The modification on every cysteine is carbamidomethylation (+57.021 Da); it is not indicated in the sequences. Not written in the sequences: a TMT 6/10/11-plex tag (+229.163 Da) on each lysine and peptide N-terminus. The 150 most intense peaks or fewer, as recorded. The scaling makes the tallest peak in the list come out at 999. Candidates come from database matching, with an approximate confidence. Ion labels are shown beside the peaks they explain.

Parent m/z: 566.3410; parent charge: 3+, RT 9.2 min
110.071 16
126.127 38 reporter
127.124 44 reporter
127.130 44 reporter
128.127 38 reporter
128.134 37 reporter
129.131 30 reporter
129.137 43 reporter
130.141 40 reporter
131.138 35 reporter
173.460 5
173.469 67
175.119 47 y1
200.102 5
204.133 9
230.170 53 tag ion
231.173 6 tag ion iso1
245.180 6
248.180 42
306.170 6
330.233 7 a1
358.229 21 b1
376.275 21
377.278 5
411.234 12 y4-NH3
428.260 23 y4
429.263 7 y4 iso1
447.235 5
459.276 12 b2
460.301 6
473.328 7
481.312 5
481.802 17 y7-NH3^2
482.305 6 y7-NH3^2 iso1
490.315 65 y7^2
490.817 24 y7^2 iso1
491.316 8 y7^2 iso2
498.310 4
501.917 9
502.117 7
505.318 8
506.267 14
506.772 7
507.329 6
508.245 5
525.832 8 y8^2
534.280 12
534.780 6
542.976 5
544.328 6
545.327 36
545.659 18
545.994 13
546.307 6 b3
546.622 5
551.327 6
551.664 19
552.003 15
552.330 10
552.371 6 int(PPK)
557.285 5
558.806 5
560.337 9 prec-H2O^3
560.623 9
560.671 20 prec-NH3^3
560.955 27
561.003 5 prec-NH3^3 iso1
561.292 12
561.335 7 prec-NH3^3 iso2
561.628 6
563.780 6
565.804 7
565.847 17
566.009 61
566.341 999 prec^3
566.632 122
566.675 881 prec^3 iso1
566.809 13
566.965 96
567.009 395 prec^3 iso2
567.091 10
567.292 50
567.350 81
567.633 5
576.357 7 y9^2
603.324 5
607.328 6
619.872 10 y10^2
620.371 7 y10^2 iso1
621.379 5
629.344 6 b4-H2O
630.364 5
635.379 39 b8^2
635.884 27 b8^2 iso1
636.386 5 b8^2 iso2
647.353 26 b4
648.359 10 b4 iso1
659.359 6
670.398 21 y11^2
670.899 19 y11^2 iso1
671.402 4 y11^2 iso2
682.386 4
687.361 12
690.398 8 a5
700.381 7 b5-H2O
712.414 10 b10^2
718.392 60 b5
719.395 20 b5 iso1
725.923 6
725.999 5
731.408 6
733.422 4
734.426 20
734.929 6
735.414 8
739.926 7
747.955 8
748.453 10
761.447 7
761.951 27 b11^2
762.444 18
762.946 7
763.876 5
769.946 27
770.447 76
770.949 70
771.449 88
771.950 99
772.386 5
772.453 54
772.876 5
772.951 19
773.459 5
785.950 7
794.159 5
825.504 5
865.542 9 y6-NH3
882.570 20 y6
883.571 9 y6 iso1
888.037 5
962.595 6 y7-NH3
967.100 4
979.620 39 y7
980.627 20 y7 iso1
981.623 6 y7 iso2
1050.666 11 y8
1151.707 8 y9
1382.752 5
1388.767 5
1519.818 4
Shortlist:
- QTSTAPPKPGVR: high
Modified residues: only the fixed ones | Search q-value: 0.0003 | Protein: BTB domain-containing protein (CTHT_0074370, G0SI37) | Position in protein: 52-63 | Species: Chaetomium thermophilum | Precursor neutral mass: 1696.001 Da

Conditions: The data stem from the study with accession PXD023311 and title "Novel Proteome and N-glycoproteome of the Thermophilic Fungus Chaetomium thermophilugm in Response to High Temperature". Origin (species): Thermochaetoides thermophila. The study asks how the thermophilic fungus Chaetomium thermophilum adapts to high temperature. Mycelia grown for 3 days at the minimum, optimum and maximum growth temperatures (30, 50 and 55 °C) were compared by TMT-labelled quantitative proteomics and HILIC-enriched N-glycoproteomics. Experimental condition: strain: CGMCC 3.17990; material: mycelium; medium: CCM medium; time: 3 days growth; temperature: 30, 50 and 55 °C mixed in one TMT set; fraction: 7. Proteolytic enzyme: trypsin. Instrument = Q Exactive Plus; fragmentation = HCD.